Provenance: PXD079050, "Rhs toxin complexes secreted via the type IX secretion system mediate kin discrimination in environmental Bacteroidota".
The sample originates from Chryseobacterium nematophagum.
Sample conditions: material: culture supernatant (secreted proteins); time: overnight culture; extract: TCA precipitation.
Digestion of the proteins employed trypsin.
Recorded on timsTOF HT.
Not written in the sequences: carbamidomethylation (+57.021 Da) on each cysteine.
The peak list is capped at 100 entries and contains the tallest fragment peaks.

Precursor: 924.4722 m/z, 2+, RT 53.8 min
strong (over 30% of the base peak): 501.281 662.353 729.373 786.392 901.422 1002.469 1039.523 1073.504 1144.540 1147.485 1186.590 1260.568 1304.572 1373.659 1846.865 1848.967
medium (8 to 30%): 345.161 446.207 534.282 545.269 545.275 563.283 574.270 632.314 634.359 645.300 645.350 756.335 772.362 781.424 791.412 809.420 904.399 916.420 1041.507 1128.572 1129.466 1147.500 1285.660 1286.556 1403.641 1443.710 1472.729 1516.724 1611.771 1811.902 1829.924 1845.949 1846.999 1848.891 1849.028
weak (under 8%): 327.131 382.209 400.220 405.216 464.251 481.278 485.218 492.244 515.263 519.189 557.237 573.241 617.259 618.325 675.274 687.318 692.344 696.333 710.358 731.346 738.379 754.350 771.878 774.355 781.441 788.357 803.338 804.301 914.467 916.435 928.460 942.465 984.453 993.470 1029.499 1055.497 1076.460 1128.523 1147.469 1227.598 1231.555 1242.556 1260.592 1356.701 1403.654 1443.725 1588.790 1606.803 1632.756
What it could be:
#1 AGLYSAVFPGLGQYYNK, 99%
Mass error: +2.4 ppm; Share of listed intensity explained: 20%; Bond coverage: 8 of 16; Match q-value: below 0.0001; Observed mass: 1846.930 Da
Explained peaks: 772.362 y6, 942.465 y8, 1039.523 y9, 1186.590 y10, 1285.660 y11, 1356.701 y12, 1443.725 y13, 1606.803 y14, 405.216 b4, 492.244 b5, 563.283 b6, 662.353 b7, 809.420 b8, 1588.790 y14-H2O, 545.269 b6-H2O, 791.412 b8-H2O, 464.251 a5, 634.359 a7, 781.424 a8